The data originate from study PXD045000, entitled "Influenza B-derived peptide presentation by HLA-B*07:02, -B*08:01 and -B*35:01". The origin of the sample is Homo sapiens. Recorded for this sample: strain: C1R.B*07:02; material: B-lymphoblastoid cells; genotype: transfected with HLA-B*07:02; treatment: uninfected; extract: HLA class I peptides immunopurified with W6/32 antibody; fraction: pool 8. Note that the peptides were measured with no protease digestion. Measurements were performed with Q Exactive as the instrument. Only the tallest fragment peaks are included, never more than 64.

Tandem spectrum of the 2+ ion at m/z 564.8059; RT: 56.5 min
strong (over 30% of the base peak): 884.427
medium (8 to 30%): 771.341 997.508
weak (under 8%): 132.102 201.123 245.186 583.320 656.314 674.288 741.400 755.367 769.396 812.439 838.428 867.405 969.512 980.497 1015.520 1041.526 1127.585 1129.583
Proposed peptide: IPRSEWDIL
Assignment confidence: 90%
Also possible: PRSEWDILL - 5%
More than one sequence is compatible with the scan.
Modified residues: none; Matched intensity: 92%; Cleavages seen: 5 of 8; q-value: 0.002; Protein's organism: Homo sapiens; Measured neutral mass: 1127.597 Da; Residues whose order the peaks leave open: P2-E5
Identified fragments under the best match:
y1 132.102
y2 245.186
y8 1015.520
b5 583.320
b6 769.396
b7 884.427
b8 997.508
b7-17 867.405
a6 741.400
a8 969.512
int(PRSEW) 656.314
int(PRSEWD) 771.341